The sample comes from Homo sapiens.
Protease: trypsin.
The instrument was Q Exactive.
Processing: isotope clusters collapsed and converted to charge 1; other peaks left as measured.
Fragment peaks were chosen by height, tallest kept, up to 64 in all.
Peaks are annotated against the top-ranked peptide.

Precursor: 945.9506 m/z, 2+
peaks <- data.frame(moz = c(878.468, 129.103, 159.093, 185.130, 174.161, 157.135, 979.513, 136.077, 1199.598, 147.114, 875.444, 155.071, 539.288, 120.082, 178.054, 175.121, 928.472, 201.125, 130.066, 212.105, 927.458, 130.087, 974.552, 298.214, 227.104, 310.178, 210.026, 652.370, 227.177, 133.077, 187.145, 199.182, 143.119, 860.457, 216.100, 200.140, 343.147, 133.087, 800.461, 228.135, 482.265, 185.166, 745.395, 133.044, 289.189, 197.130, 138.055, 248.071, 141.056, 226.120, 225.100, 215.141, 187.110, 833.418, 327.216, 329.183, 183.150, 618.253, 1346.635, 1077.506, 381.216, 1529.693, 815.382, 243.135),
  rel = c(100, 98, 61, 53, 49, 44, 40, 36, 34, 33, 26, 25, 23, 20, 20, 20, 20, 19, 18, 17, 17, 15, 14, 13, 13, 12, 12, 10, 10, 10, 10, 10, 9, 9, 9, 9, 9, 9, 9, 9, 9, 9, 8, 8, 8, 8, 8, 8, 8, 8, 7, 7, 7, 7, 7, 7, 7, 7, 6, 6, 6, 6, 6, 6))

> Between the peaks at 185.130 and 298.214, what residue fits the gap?
Spacing 113.084 -> leucine or isoleucine (L/I), residue mass 113.084.

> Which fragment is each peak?
878.468 -> y8; 129.103 -> y1-H2O; 185.130 -> b2; 157.135 -> a2; 979.513 -> y9; 136.077 -> immonium Y; 1199.598 -> y11; 147.114 -> y1; 539.288 -> y5; 130.087 -> y1-NH3; 298.214 -> b3; 310.178 -> y2; 652.370 -> y6; 860.457 -> y8-H2O; 482.265 -> y4; 133.044 -> immonium C(cam); 1346.635 -> y12; 381.216 -> y3

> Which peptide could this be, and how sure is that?
AILSC(+57.02)M(+15.99)GYTPELGTAYK - 99%

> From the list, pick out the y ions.
y1, y2, y3, y4, y5, y6, y8, y9, y11 and y12.

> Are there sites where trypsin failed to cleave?
Missed sites: 0.

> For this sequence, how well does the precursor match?
m/z (calc) = 945.9524; error = -1.9 ppm.

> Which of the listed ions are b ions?
b2 and b3.